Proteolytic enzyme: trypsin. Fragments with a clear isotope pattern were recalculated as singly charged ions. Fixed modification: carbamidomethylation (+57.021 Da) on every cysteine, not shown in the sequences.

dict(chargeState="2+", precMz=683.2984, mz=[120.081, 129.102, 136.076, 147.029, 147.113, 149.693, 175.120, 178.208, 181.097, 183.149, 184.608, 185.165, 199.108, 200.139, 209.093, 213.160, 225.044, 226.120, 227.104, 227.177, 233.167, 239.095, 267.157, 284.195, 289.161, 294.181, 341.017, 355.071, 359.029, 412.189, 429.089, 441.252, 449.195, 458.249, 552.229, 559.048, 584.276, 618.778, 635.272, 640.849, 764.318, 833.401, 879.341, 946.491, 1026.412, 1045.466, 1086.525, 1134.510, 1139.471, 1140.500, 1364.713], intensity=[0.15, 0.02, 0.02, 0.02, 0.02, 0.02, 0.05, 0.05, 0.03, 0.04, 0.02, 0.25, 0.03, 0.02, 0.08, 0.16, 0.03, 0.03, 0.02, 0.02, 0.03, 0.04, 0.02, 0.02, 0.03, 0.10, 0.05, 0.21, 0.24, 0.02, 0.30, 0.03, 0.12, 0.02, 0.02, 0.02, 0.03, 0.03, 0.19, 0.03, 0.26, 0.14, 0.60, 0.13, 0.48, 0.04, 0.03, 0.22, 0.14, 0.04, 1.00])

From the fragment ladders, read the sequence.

Taking the precursor at m/z 683.2984 with its charge of 2+, we get a neutral mass of 1364.582 Da.

y ions read from the C-terminal end; the starting point is water plus a proton (19.018):
y1 175.120: +156.102 = R
y2 289.161: +114.041 = N
y3 449.195: +160.034 = C(+57.02)
y4 635.272: +186.077 = W
y5 764.318: +129.046 = E
y6 879.341: +115.023 = D
y7 1026.412: +147.071 = F
Delta mass, final y ion to intact peptide (MH+): 339.18 = residues not identified by this step

Partial sequence: [gap 339.18]FDEWCNR.

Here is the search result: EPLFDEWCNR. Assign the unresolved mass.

EPL accounts for the 339.18 gap (calc. 339.179).
Its calculated mass is 1364.582 Da, and the precursor gives 1364.582.

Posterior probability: 0.99
Fragment assignments: 175.120 is y1, 289.161 is y2, 449.195 is y3, 635.272 is y4, 764.318 is y5, 879.341 is y6, 1026.412 is y7, 618.778 is y9++, 227.104 is b2, 209.093 is b2-H2O, 584.276 is b5-H2O, 199.108 is a2, 120.081 is immonium F